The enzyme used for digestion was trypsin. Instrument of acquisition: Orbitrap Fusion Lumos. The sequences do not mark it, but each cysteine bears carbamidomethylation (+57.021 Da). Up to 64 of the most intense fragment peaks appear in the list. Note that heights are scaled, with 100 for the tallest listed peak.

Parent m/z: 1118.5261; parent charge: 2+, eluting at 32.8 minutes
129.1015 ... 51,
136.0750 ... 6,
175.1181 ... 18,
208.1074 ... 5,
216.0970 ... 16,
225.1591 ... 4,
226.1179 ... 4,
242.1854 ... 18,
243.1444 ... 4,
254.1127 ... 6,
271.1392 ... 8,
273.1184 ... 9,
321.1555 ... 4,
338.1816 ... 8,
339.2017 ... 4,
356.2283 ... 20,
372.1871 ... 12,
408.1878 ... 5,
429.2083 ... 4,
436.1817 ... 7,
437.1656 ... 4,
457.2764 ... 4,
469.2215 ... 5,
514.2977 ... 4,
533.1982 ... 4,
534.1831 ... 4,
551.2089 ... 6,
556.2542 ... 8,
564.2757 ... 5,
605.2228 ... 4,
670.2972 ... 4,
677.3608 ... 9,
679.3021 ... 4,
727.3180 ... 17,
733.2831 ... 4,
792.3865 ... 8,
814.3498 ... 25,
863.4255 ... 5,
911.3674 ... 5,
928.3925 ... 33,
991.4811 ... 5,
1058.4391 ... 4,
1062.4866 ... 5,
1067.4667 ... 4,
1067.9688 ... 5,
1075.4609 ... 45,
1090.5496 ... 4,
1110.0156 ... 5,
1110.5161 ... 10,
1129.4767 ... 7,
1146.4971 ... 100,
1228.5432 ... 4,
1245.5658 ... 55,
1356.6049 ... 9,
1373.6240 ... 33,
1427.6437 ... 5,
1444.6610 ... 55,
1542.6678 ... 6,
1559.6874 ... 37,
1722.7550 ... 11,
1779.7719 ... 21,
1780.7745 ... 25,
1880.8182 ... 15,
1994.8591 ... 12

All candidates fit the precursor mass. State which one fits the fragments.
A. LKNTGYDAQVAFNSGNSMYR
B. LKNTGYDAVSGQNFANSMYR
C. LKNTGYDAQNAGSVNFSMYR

A.

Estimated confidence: 99%
Peak identities:
1146.4971: y10
1245.5658: y11
1444.6610: y13
1075.4609: y9
1559.6874: y14
928.3925: y8
1373.6240: y12
1780.7745: y16 isotope
814.3498: y7
1779.7719: y16
356.2283: b3
175.1181: y1
242.1854: b2
727.3180: y6
216.0970: internal NT
1880.8182: y17
1994.8591: y18
1722.7550: y15
1110.5161: precursor-NH3++ isotope
273.1184: internal NTG
1356.6049: y12-NH3
677.3608: b6
338.1816: y2
556.2542: y4
792.3865: b7
436.1817: internal NTGY
1129.4767: y10-NH3
1542.6678: y14-NH3
136.0750: immonium Y
863.4255: b8
911.3674: y8-NH3
469.2215: y3
1110.0156: precursor-NH3++
991.4811: b9
1427.6437: y13-NH3
670.2972: y5
457.2764: b4
1090.5496: b10
514.2977: b5
321.1555: y2-NH3
339.2017: b3-NH3
437.1656: internal TGYD
243.1444: internal KN
1228.5432: y11-NH3
225.1591: b2-NH3
1058.4391: y9-NH3